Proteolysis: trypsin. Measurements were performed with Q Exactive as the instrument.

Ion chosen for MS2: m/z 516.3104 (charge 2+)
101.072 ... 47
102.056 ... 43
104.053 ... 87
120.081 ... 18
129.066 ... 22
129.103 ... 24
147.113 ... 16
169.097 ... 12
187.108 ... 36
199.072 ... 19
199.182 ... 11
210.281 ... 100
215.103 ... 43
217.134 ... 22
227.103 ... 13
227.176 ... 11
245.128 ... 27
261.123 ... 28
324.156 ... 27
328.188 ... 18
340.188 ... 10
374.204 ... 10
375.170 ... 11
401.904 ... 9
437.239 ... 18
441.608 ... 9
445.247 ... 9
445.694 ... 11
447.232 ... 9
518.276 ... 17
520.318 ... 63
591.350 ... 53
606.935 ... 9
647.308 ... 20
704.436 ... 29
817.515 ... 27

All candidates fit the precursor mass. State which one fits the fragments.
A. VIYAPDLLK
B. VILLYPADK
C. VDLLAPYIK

C fits best.

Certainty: confident
Marked peaks: 129.103 -> y1-H2O; 147.113 -> y1; 187.108 -> a2; 215.103 -> b2; 328.188 -> b3; 445.247 -> int(LAPY); 520.318 -> y4; 591.350 -> y5; 704.436 -> y6; 817.515 -> y7